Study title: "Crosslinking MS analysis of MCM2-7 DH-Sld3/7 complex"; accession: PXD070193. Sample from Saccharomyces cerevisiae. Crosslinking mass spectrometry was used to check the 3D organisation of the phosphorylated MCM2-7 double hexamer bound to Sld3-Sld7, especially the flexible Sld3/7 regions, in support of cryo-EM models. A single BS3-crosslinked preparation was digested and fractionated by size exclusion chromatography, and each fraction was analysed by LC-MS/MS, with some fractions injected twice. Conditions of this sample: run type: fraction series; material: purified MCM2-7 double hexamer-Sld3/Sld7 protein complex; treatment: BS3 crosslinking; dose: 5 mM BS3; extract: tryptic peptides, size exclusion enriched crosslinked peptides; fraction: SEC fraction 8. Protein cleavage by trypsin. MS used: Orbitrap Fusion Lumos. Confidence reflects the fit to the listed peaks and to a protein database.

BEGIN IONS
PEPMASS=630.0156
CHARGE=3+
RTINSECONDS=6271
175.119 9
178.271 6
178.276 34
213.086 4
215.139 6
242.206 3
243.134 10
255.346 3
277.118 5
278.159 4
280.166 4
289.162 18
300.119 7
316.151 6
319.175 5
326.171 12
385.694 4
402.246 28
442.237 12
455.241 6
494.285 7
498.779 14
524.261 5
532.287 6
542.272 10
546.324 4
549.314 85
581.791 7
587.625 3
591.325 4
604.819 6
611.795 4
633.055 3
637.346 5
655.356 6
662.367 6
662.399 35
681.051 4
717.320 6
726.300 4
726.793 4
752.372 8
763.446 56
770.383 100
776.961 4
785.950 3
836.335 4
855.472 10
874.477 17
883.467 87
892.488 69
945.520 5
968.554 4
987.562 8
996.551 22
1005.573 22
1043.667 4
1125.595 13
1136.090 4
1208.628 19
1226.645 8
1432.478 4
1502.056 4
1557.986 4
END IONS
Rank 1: HGLFSLDILETLFLNR
Chance of being right: 99%
Modified residues: none | Formula: C88H138N22O24 | Share of listed intensity explained: 81% | Bond coverage: 12 of 15 | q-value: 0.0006 | Source protein: Serine/threonine-protein kinase MEC1 (MEC1, P38111) | Protein positions: 779-794 | Organism: Saccharomyces cerevisiae | Observed mass: 1887.025 Da | Order not shown by the fragments: H1-F4
Ions assigned: {"175.119": "y1+", "215.139": "int TL", "243.134": "int LE", "289.162": "y2+", "316.151": "int SLD", "319.175": "b6-H2O++", "385.694": "b7++", "402.246": "y3+", "442.237": "b8++", "455.241": "b4+", "494.285": "y8-H2O++", "498.779": "b9++", "524.261": "b5-H2O+", "532.287": "y4-NH3+", "542.272": "b5+", "549.314": "y4+", "604.819": "b11-H2O++", "637.346": "b6-H2O+", "655.356": "b6+", "662.399": "y5+", "752.372": "b7-H2O+", "763.446": "y6+", "770.383": "b7+", "855.472": "a8+", "874.477": "y7-H2O+", "883.467": "b8+", "892.488": "y7+", "968.554": "a9+", "987.562": "y8-H2O+", "996.551": "b9+", "1005.573": "y8+", "1125.595": "b10+", "1208.628": "b11-H2O+", "1226.645": "b11+"}